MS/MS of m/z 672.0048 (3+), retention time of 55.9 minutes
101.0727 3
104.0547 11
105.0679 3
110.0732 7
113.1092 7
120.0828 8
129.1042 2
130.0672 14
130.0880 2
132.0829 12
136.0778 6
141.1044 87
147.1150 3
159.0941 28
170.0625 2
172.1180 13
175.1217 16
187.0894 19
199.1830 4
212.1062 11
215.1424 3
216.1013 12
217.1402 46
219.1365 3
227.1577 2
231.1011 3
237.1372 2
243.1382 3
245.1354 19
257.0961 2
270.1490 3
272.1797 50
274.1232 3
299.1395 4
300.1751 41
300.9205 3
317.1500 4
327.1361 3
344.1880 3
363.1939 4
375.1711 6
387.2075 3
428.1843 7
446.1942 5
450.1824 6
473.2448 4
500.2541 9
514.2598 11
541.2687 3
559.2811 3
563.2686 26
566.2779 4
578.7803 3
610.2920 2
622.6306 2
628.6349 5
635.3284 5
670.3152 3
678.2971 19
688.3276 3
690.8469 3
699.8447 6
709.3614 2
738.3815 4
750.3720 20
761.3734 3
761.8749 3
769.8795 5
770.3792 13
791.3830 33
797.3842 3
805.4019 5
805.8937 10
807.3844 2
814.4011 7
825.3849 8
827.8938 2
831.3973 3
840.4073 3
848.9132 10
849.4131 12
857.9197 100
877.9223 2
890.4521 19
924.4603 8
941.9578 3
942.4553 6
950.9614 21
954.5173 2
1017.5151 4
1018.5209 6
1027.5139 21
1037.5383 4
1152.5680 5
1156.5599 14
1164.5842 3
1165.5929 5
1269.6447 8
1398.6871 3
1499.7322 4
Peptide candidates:
* IWSQTELEHVIDLC(+57.02)DR - very strong, 99%
Modified residues: carbamidomethylation on C14
Elemental formula: C87H136N24O29S
Monoisotopic mass: 2012.9626 Da
Share of listed intensity explained: 57%
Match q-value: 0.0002
Residues whose order the peaks leave open: C14-D15
Matched peaks: {"857.9197": "y14++", "272.1797": "a2+", "300.1751": "b2+", "791.3830": "y6+", "159.0941": "immonium W", "563.2686": "y4+", "1027.5139": "y8+", "950.9614": "y15++", "750.3720": "y12++", "678.2971": "y5+", "890.4521": "y7+", "175.1217": "y1+", "1156.5599": "y9+", "849.4131": "y14-NH3++", "216.1013": "internal SQ", "514.2598": "y8++", "848.9132": "y14-H2O++", "805.8937": "y13-NH3++", "1269.6447": "y10+", "110.0732": "immonium H", "814.4011": "y13++", "450.1824": "y3+", "942.4553": "y15-NH3++", "699.8447": "y11++", "446.1942": "internal SQTE", "635.3284": "y10++", "805.4019": "y13-H2O++", "317.1500": "internal SQT", "1499.7322": "y12+", "299.1395": "internal SQT-H2O", "387.2075": "b3+", "274.1232": "internal WS", "690.8469": "y11-H2O++", "1398.6871": "y11+", "231.1011": "internal TE", "243.1382": "internal EL", "344.1880": "internal TEL", "215.1424": "internal EL-CO", "941.9578": "y15-H2O++", "578.7803": "y9++", "101.0727": "immonium Q", "237.1372": "internal HV"}

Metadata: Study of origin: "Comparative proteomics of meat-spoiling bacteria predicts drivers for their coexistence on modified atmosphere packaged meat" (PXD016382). Recorded for this sample: material: bacterial cells; medium: meat simulation medium; time: exponential growth phase. The sample was digested using trypsin. Recorded with HCD fragmentation (instrument: Q Exactive HF-X).